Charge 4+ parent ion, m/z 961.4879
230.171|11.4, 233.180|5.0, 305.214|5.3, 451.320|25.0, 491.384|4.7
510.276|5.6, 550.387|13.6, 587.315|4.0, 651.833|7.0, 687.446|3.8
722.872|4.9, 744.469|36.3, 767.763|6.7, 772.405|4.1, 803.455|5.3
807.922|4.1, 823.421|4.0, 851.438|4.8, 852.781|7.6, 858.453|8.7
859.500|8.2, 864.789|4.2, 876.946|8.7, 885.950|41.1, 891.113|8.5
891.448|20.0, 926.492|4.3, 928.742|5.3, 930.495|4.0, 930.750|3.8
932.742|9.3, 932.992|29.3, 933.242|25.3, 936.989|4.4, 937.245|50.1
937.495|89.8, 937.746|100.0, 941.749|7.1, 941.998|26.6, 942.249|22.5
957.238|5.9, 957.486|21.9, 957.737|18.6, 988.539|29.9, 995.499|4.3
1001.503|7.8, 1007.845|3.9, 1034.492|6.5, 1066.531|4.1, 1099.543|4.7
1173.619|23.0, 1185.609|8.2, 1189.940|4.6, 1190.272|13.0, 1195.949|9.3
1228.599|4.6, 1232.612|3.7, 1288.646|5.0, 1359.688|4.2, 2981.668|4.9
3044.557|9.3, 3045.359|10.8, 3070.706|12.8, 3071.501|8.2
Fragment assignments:
451.320  y1+
550.387  y2+
687.446  y3+
744.469  y4+
859.500  y5+
988.539  y6+
510.276  b7++
1173.619  b9+
587.315  b9++
651.833  b10++
722.872  b12++
772.405  b13++
807.922  b14++
851.438  b15++
852.781  b20+++
995.499  b24+++
885.950  b16-H2O++
936.989  parent-H3PO4++++
957.238  parent-NH3++++
305.214  cleaved tag
957.486  parent-NH3++++ isotope
957.737  parent-NH3++++ 2nd isotope
Possible peptides: {"[TMTpro]-GEATAERPGEAAVASSPS[Phospho]K[TMTpro]ANGQEN[Deamidated]GHVK[TMTpro]": 0.90}
Precursor error: -5.0 ppm; Explained intensity: 32%; Precursor neutral mass: 3841.922 Da

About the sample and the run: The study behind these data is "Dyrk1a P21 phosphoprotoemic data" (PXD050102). organism=Mus musculus. Sample details: material: whole brain; time: postnatal day 21; extract: phosphopeptide immunoaffinity enrichment. Protease for the digest: trypsin. Setup: Orbitrap Fusion, HCD.